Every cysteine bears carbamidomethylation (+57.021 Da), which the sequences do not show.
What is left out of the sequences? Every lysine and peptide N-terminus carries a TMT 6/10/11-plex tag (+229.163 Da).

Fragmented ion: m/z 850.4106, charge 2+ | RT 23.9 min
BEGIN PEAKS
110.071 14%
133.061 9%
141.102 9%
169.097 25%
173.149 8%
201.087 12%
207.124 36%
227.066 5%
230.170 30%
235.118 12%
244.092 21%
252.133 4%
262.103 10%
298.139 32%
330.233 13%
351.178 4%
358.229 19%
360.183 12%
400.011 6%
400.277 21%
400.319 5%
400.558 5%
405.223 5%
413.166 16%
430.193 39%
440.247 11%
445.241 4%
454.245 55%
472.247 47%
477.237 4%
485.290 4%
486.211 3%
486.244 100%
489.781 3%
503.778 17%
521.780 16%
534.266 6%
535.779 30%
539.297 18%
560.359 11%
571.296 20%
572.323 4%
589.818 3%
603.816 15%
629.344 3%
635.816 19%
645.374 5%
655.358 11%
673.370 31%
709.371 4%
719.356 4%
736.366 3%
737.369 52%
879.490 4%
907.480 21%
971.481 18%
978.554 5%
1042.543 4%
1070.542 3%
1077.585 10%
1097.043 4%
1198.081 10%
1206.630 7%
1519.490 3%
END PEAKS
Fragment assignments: {"110.071": "imm H", "133.061": "y1+", "230.170": "tag ion", "244.092": "y2-H2O+", "262.103": "y2+", "298.139": "int AEP", "405.223": "int PHVA", "413.166": "y4-NH3+", "430.193": "y4+", "477.237": "b7-H2O++", "485.290": "b3-CH4SO+", "486.244": "b7++", "534.266": "int PHVAE", "535.779": "b8++", "571.296": "b9++", "572.323": "b4-CH4SO+", "635.816": "b10++", "673.370": "b5-CH4SO+", "709.371": "a5+", "719.356": "b5-H2O+", "737.369": "b5+", "907.480": "b7-CH4SO+", "971.481": "b7+", "1070.542": "b8+", "1077.585": "b9-CH4SO+", "1206.630": "b10-CH4SO+"}
Peptide candidates: {"TAM[Oxidation]STPHVAEPAEN": "near certain, 99%"}
Modifications: oxidation on M3
Molecular formula: C68[13C]4H115N18[15N]O26S
Calculated mass: 1698.8086 Da
Precursor mass error: -1.1 ppm
Intensity explained: 53%
Cleavages seen: 7 of 13
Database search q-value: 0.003
Observed mass: 1698.807 Da
Residues the ladder does not order: T1-T5, P6-H7, P11-A12

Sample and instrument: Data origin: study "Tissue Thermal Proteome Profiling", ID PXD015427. The material is from Rattus norvegicus. The digestion used trypsin. Instrument: Q Exactive, HCD.